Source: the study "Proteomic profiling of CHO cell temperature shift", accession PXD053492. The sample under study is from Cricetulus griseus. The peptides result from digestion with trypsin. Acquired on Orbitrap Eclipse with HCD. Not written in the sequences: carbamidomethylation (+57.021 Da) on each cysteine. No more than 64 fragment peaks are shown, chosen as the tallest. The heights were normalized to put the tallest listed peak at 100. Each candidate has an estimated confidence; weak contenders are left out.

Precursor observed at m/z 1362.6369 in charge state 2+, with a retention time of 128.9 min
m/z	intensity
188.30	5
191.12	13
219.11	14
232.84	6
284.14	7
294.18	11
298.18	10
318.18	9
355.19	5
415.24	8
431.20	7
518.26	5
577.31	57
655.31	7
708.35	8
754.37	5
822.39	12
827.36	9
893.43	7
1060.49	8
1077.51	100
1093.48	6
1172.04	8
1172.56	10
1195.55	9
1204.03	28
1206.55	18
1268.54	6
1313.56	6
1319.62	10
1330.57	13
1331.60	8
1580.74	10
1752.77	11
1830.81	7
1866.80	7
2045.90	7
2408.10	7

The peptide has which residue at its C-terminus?
The residue is lysine (K).

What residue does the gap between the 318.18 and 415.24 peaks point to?
The separation is 97.06, consistent with proline (P) at residue mass 97.05.

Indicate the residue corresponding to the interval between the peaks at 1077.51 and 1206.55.
A difference of 129.04 is observed; it matches glutamate (E), residue mass 129.04.

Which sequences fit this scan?
AFVPISGWNGDNM(+15.99)LEPSANMPWFK (confidence 99%)

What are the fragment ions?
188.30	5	n/a
191.12	13	a2+
219.11	14	b2+
232.84	6	n/a
284.14	7	PW internal
294.18	11	y2+
298.18	10	PIS internal
318.18	9	b3+
355.19	5	n/a
415.24	8	b4+
431.20	7	n/a
518.26	5	n/a
577.31	57	y4+
655.31	7	n/a
708.35	8	y5+
754.37	5	n/a
822.39	12	y6+
827.36	9	n/a
893.43	7	y7+
1060.49	8	y9-NH3+
1077.51	100	y9+
1093.48	6	n/a
1172.04	8	y21-CH4SO++
1172.56	10	n/a
1195.55	9	y21-NH3++
1204.03	28	y21++
1206.55	18	y10+
1268.54	6	n/a
1313.56	6	n/a
1319.62	10	y11+
1330.57	13	n/a
1331.60	8	n/a
1580.74	10	y13+
1752.77	11	y15+
1830.81	7	n/a
1866.80	7	y16+
2045.90	7	y18-CH4SO+
2408.10	7	n/a

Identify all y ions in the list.
y2, y4, y5, y6, y7, y9, y10, y11, y13, y15, y16 and y21.

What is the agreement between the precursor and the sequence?
A theoretical m/z of 1362.6329 puts the error at +2.9 ppm.